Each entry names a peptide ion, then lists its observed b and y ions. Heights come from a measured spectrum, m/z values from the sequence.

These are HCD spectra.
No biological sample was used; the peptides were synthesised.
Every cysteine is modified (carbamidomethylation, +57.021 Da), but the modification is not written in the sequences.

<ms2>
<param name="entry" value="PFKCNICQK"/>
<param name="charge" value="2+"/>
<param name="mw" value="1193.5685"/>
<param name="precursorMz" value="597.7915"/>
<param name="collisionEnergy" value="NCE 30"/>
<productMz>147.1128 245.1284 275.1714 373.2234 435.2020 475.7310 533.2541 548.2861 549.2651 662.3290 760.3810 822.3597 920.4117 950.4547 1048.4703 1097.5231</productMz>
<intensity>18 33 5 14 35 54 6 13 66 20 14 97 13 100 6 38</intensity>
<label>"y1" "b2" "y2" "b3" "y3" "y7(2+)" "b4" "y4" "y8(2+)" "y5" "b6" "y6" "b7" "y7" "b8" "y8"</label>
</ms2>

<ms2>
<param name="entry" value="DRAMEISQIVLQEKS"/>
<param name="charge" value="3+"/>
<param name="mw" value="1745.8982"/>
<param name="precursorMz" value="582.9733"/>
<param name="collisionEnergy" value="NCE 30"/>
<productMz>106.0499 234.1448 302.1314 352.2029 358.6734 363.1874 402.1895 466.2187 474.2129 491.2460 522.7607 572.2950 603.2555 604.3301 703.3985 716.3396 803.3716 816.4825 931.4302 944.5411 1031.5731 1044.5143 1143.5826 1256.6667</productMz>
<intensity>11 18 7 5 10 19 21 11 27 30 10 3 99 62 87 69 21 42 100 9 6 27 9 3</intensity>
<label>"y1" "y2" "b5(2+)" "y6(2+)" "b6(2+)" "y3" "b7(2+)" "b8(2+)" "b4" "y4" "b9(2+)" "b10(2+)" "b5" "y5" "y6" "b6" "b7" "y7" "b8" "y8" "y9" "b9" "b10" "b11"</label>
</ms2>

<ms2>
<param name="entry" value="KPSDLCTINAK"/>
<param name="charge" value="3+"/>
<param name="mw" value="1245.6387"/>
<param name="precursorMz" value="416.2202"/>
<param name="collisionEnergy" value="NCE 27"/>
<productMz>147.1128 157.0972 218.1499 226.1550 271.1526 273.6659 313.1870 332.1928 353.6812 428.2140 445.2769 541.2980 546.3246 550.7739 559.7792 701.3287 706.3552 802.3763</productMz>
<intensity>14 2 15 9 4 4 3 52 8 93 45 77 100 2 2 10 19 5</intensity>
<label>"y1" "b3(2+)" "y2" "b2" "b5(2+)" "y5(2+)" "b3" "y3" "y6(2+)" "b4" "y4" "b5" "y5" "b10(2+)" "y10(2+)" "b6" "y6" "b7"</label>
</ms2>

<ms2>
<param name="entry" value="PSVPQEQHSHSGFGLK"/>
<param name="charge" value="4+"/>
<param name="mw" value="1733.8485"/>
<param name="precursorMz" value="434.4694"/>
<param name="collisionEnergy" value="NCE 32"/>
<productMz>147.1128 159.1128 185.0921 260.1969 261.1577 284.1605 304.6738 317.2183 323.8349 373.2032 376.5125 381.2133 405.5231 416.7192 424.5303 464.2867 473.5531 484.5724 485.2487 492.5602 509.2718 517.5952 521.3082 549.2780 564.2651 608.3402 613.7993 636.2918 638.3144 677.8286 709.8260 726.3549 738.3367 745.3992 832.4312 969.4901 1226.5913</productMz>
<intensity>76 100 52 13 3 48 3 25 4 9 4 13 4 16 3 20 14 95 63 6 14 3 31 14 3 41 28 7 4 15 8 57 7 18 26 9 4</intensity>
<label>"y1" "y3(2+)" "b2" "y2" "y5(2+)" "b3" "y6(2+)" "y3" "y9(3+)" "y7(2+)" "b10(3+)" "b4" "b11(3+)" "y8(2+)" "b12(3+)" "y4" "b13(3+)" "y13(3+)" "y9(2+)" "b14(3+)" "b5" "y14(3+)" "y5" "y10(2+)" "b10(2+)" "y6" "y11(2+)" "b12(2+)" "b6" "y12(2+)" "b13(2+)" "y13(2+)" "b14(2+)" "y7" "y8" "y9" "y11"</label>
</ms2>

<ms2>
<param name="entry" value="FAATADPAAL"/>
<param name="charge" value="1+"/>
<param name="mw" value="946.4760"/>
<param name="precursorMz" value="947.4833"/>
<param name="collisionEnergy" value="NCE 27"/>
<productMz>203.1390 219.1128 274.1761 290.1499 371.2289 391.1976 462.2347 486.2558 557.2930 577.2617 658.3406 674.3144 729.3777 745.3515 816.3887</productMz>
<intensity>2 5 2 12 100 9 7 23 4 49 5 5 9 28 46</intensity>
<label>"y2" "b2" "y3" "b3" "y4" "b4" "b5" "y5" "y6" "b6" "y7" "b7" "y8" "b8" "b9"</label>
</ms2>

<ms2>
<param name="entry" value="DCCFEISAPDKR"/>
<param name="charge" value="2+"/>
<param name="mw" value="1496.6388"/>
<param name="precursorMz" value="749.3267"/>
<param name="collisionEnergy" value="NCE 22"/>
<productMz>175.1190 276.0649 303.2139 436.0955 515.2936 583.1639 586.3307 611.7979 673.3628 691.8132 712.2065 786.4468 825.2906 912.3226 915.4894 983.3597 1062.5579 1195.4395 1222.5885</productMz>
<intensity>12 18 93 29 47 12 28 37 89 100 46 55 40 10 36 20 29 12 15</intensity>
<label>"y1" "b2" "y2" "b3" "y4" "b4" "y5" "y10(2+)" "y6" "y11(2+)" "b5" "y7" "b6" "b7" "y8" "b8" "y9" "b10" "y10"</label>
</ms2>

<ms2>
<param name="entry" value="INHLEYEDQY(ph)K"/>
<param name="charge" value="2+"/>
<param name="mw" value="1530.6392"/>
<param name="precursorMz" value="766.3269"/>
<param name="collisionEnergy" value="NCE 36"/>
<productMz>147.1128 228.1343 365.1932 390.1425 478.2773 518.2010 607.3198 633.2280 652.7634 709.7849 762.2706 770.3832 899.4258 925.3339 1014.4527 1054.3765 1142.5112 1167.4606 1304.5195</productMz>
<intensity>21 3 100 84 12 31 16 37 35 8 17 3 6 42 9 34 3 42 4</intensity>
<label>"y1" "b2" "b3" "y2" "b4" "y3" "b5" "y4" "y9(2+)" "y10(2+)" "y5" "b6" "b7" "y6" "b8" "y7" "b9" "y8" "y9"</label>
</ms2>

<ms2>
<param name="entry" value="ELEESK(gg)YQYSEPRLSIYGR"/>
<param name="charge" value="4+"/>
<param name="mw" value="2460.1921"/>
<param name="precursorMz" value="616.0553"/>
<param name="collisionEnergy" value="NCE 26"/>
<productMz>243.1339 372.1765 395.2037 447.5701 481.2825 490.2563 544.6107 545.8038 588.2512 589.3198 625.3234 654.3340 670.8515 697.3482 734.8808 740.3624 778.0571 816.4125 980.9974 993.4524</productMz>
<intensity>7 1 2 3 34 1 3 8 2 56 7 13 100 5 36 12 2 19 2 1</intensity>
<label>"b2" "b3" "y3" "y11(3+)" "y8(2+)" "y12(3+)" "y13(3+)" "y9(2+)" "b5" "y10(2+)" "y14(3+)" "y15(3+)" "y11(2+)" "y16(3+)" "y12(2+)" "y17(3+)" "y18(3+)" "y13(2+)" "y15(2+)" "b7"</label>
</ms2>

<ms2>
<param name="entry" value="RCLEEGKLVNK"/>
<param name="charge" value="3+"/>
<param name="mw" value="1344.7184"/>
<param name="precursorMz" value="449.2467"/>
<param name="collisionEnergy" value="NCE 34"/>
<productMz>147.1128 261.1557 280.1365 301.2052 317.1390 329.7159 360.2242 394.2372 430.2231 437.2160 473.3082 493.7580 543.2922 559.2657 600.3137 601.4032 658.4246 688.3083 745.3298 787.4672 873.4247 916.5098 986.5088</productMz>
<intensity>32 56 3 5 59 20 32 4 81 5 56 41 16 100 5 7 21 57 62 10 26 2 4</intensity>
<label>"y1" "y2" "b4(2+)" "y5(2+)" "b2" "y6(2+)" "y3" "y7(2+)" "b3" "b7(2+)" "y4" "b8(2+)" "b9(2+)" "b4" "b10(2+)" "y5" "y6" "b5" "b6" "y7" "b7" "y8" "b8"</label>
</ms2>

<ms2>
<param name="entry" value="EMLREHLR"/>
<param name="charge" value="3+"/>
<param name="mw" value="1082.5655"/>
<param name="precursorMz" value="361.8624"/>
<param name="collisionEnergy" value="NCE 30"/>
<productMz>175.1190 213.1346 277.6559 288.2030 355.7065 412.2485 425.2619 455.2342 477.7687 530.2755 554.3045</productMz>
<intensity>50 13 2 61 50 100 25 1 39 3 22</intensity>
<label>"y1" "y3(2+)" "y4(2+)" "y2" "y5(2+)" "y6(2+)" "y3" "b7(2+)" "y7(2+)" "b4" "y4"</label>
</ms2>

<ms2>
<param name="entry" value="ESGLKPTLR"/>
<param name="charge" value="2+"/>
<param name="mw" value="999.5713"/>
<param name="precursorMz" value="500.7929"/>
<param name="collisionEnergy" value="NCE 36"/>
<productMz>175.1190 217.0819 274.1034 288.2030 307.7029 389.2507 392.7556 436.2716 486.3035 614.3984 727.4825 784.5040 871.5359</productMz>
<intensity>12 2 9 2 5 3 5 13 100 22 3 8 2</intensity>
<label>"y1" "b2" "b3" "y2" "y5(2+)" "y3" "y7(2+)" "y8(2+)" "y4" "y5" "y6" "y7" "y8"</label>
</ms2>

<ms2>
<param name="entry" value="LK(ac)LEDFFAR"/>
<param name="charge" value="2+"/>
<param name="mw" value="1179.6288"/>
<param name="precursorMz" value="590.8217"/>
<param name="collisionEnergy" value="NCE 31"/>
<productMz>175.1190 284.1969 397.2809 534.2797 540.2929 655.3198 784.3624 897.4465 1067.5520</productMz>
<intensity>3 43 8 10 19 9 31 100 11</intensity>
<label>"y1" "b2" "b3" "y8(2+)" "y4" "y5" "y6" "y7" "y8"</label>
</ms2>

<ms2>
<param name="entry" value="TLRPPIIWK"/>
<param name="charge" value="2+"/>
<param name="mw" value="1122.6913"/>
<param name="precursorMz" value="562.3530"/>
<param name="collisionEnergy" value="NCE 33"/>
<productMz>147.1128 215.1390 234.6501 283.1765 333.1921 339.7185 371.2401 446.2762 455.2871 468.2929 489.3002 678.4297 753.4658 791.5138 909.5669 977.5931</productMz>
<intensity>28 4 2 4 42 4 19 7 1 2 2 49 11 100 2 25</intensity>
<label>"y1" "b2" "b4(2+)" "b5(2+)" "y2" "b6(2+)" "b3" "y3" "y7(2+)" "b4" "b8(2+)" "b6" "y6" "b7" "y7" "b8"</label>
</ms2>

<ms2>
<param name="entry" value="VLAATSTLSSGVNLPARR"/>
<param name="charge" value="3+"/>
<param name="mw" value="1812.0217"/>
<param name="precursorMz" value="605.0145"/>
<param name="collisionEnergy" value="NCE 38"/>
<productMz>175.1190 213.1598 284.1969 441.7670 485.2831 499.3099 528.7991 585.3411 612.3940 635.8649 679.3810 726.4370 729.9048 765.4233 800.9419 857.4839 969.5588 1056.5908</productMz>
<intensity>28 57 19 2 5 10 19 16 2 20 35 5 40 37 100 10 6 10</intensity>
<label>"y1" "b2" "b3" "y8(2+)" "y9(2+)" "y4" "y10(2+)" "y11(2+)" "y5" "y12(2+)" "y13(2+)" "y6" "y14(2+)" "y15(2+)" "y16(2+)" "y17(2+)" "y9" "y10"</label>
</ms2>